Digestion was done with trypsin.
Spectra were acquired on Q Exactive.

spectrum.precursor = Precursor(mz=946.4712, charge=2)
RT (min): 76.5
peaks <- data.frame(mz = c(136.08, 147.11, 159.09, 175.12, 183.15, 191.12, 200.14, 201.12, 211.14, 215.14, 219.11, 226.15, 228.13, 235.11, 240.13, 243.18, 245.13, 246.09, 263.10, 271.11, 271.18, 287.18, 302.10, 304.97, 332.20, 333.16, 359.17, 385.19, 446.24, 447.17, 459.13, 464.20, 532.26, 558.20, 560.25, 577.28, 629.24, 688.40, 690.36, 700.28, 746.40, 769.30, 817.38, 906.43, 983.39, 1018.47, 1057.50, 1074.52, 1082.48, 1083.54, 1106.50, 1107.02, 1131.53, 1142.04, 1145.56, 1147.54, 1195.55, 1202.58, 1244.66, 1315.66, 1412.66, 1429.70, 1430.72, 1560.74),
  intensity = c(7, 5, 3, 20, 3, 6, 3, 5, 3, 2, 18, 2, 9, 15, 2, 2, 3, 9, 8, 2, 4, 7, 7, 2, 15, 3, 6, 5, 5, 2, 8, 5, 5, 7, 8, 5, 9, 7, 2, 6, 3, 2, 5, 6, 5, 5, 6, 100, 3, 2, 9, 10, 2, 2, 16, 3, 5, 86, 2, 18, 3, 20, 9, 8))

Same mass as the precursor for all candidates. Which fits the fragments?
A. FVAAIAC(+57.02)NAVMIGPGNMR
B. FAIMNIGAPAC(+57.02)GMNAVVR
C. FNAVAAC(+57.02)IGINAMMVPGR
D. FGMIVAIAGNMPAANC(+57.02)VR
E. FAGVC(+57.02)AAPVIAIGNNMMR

B fits best. In terms of matched b and y ions, the counts are 1 for A, 13 for B, 3 for C, 1 for D and 3 for E.

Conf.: 99%
Peaks accounted for: 175.12 y1; 191.12 a2; 200.14 int. NI-CO; 219.11 b2; 228.13 int. NI; 240.13 int. APA; 245.13 int. IM; 246.09 int. MN; 332.20 b3; 560.25 b5-NH3; 577.28 b5; 690.36 b6; 746.40 y7; 906.43 y8; 1057.50 y10-NH3; 1074.52 y10; 1145.56 y11; 1202.58 y12; 1315.66 y13; 1429.70 y14; 1560.74 y15